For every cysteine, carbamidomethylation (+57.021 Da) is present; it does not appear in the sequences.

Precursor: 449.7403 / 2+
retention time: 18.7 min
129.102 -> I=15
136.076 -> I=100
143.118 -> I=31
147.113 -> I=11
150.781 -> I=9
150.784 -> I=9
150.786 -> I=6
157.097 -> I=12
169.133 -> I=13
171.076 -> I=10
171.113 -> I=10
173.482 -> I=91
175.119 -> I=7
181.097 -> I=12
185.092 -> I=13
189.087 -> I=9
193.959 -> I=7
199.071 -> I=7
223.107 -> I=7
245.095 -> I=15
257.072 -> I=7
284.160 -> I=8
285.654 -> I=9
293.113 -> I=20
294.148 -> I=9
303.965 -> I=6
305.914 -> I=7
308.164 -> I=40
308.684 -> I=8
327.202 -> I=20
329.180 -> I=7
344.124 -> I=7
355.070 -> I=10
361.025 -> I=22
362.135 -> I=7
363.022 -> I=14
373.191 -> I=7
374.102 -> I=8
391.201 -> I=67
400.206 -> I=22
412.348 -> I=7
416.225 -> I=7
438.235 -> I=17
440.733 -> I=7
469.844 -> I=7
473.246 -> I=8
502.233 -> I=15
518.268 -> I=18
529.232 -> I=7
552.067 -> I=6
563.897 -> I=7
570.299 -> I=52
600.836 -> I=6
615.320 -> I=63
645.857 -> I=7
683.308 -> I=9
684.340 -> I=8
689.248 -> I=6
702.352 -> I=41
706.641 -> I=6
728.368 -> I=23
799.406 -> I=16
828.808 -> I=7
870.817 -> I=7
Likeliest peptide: VPSPGTGQR (confidence 99%)
Formula: C37H63N13O13
Calculated mass: 897.4668 Da
Error: -0.9 ppm
Explained intensity: 31%
Bond coverage: 6 of 8
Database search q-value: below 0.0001
From protein: Uncharacterized protein (CHLRE_09g396438v5, A0A2K3DEL6)
Stretches of unproven order: T6-Q8
Ion assignments:
175.119 y1
518.268 y5
615.320 y6
308.164 y6^2
702.352 y7
799.406 y8
400.206 y8^2
284.160 b3
438.235 b5
684.340 y7-18
391.201 y8-18^2
169.133 a2
440.733 prec-18^2

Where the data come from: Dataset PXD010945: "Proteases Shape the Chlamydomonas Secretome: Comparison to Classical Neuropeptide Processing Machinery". The sample analysed here came from Chlamydomonas reinhardtii. Experimental condition: material: soluble secretome of mating gametes; extract: SDS-PAGE gel slice, tryptic digest. Digestion was done with trypsin. Which instrument and fragmentation? Orbitrap Fusion and HCD.